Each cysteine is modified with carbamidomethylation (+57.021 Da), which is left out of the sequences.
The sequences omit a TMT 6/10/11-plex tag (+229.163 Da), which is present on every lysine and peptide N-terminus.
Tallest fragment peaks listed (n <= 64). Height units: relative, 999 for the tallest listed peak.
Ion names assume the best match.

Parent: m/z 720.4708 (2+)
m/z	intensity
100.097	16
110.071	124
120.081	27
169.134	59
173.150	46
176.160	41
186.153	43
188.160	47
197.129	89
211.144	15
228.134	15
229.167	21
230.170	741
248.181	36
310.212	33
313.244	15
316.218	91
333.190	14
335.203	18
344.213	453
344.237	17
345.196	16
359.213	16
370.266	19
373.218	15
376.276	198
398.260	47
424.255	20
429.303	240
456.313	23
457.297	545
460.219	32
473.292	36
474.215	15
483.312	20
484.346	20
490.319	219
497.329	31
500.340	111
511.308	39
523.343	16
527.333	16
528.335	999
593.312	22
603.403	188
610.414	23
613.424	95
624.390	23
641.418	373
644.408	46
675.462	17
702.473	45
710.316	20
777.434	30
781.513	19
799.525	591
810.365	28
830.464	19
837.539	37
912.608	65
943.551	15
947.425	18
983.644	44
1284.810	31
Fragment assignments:
169.134,PV-CO internal
197.129,PV internal
211.144,IP internal
228.134,IN internal
230.170,intact tag
310.212,IPV internal
316.218,a1
344.213,b1
376.276,y1
424.255,PVIN internal
429.303,a2
457.297,b2
473.292,y2-NH3
490.319,y2
500.340,a3
511.308,b3-NH3
528.335,b3
603.403,y3
613.424,a4
624.390,b4-NH3
641.418,b4
702.473,y4
799.525,y5
837.539,b6
912.608,y6
983.644,y7
Best candidate: NLAIPVINK [almost certain]
Mods: only the fixed ones
Chemical formula: C61[13C]8H120N14[15N]2O16
Share of listed intensity explained: 84%
Backbone bonds with an ion: 8 of 8
Protein: Rap1 GTPase-GDP dissociation stimulator 1 (RAP1GDS1, P52306)
Protein positions: 387-395
Organism: Homo sapiens
Residues the ladder does not order: none

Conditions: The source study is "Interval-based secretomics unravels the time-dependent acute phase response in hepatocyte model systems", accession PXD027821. Source species: Homo sapiens. Sample details: material: secretome (cell culture supernatant). Proteins were proteolysed with trypsin. The instrument in this experiment was Q Exactive.